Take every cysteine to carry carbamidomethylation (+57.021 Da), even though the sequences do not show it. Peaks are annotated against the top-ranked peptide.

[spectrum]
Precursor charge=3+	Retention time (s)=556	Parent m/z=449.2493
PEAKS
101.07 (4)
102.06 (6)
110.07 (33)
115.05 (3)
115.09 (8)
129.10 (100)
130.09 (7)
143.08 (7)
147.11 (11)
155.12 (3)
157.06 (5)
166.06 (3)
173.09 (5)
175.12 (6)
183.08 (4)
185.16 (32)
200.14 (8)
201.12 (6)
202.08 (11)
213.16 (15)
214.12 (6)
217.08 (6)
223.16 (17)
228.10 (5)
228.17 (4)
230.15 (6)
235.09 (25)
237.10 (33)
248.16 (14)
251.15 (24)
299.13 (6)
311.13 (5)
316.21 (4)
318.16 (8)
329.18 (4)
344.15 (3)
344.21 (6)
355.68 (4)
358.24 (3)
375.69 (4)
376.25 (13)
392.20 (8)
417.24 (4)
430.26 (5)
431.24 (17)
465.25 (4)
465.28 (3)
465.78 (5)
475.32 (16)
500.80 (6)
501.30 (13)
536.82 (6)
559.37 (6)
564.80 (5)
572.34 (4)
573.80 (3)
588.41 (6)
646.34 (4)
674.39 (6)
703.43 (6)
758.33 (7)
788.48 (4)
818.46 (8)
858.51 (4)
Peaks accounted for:
* 147.11 = y1 +K
* 248.16 = y2 +T
* 376.25 = y3 +K
* 475.32 = y4 +V
* 588.41 = y5 +L
* 703.43 = y6 +D
* 818.46 = y7 +D
* 573.80 = y10(2+) +EAQ
* 200.14 = b2 +AK
* 329.18 = b3 +E
* 758.33 = b7
* 129.10 = y1-H2O
* 130.09 = y1-NH3
* 230.15 = y2-H2O
* 358.24 = y3-H2O
* 465.25 = y8-NH3(2+)
* 564.80 = y10-H2O(2+)
* 101.07 = imm Q
* 102.06 = imm E
Assignment: AKEAQDDLVKTK (prob. 0.99)
Modified residues: none
Chemical formula: C57H100N16O21
Matched intensity: 37%
Cleavages seen: 9 of 11
Protein match: Ezrin (EZR, P15311)
Residues: 449-460
Taxon: Homo sapiens
Order taken from the database: A1-K2, A4-Q5

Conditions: In terms of species, the sample is from Homo sapiens. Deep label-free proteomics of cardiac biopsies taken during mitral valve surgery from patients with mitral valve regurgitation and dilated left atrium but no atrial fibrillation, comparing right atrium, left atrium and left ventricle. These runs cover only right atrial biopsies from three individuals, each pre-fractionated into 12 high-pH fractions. Conditions of this sample: material: right atrium biopsy; clinical group: mitral valve regurgitation; fraction: 10. The sample was digested using trypsin. Fragmentation was carried out by HCD, with Q Exactive as the instrument.